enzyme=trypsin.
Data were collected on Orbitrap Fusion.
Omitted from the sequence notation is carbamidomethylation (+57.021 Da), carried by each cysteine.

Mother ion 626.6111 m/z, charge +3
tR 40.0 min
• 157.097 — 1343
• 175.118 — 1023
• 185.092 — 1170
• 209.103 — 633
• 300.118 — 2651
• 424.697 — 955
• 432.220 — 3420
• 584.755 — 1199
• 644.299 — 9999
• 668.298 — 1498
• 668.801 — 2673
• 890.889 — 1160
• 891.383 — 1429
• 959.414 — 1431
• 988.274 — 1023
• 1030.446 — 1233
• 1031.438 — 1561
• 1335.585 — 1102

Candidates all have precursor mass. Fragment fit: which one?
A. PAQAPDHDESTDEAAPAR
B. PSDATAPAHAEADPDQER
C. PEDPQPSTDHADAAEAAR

Chosen: B (PSDATAPAHAEADPDQER). Matched b and y ions per candidate: 2 for A, 11 for B and 2 for C.

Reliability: confident
Fragment assignments:
157.097,a2
175.118,y1
185.092,b2
209.103,int AH
300.118,b3
424.697,b9^2
432.220,y3
644.299,y5
668.298,y12^2
890.889,y17^2
891.383,y17^2+i
959.414,y8
1030.446,y9
1335.585,y12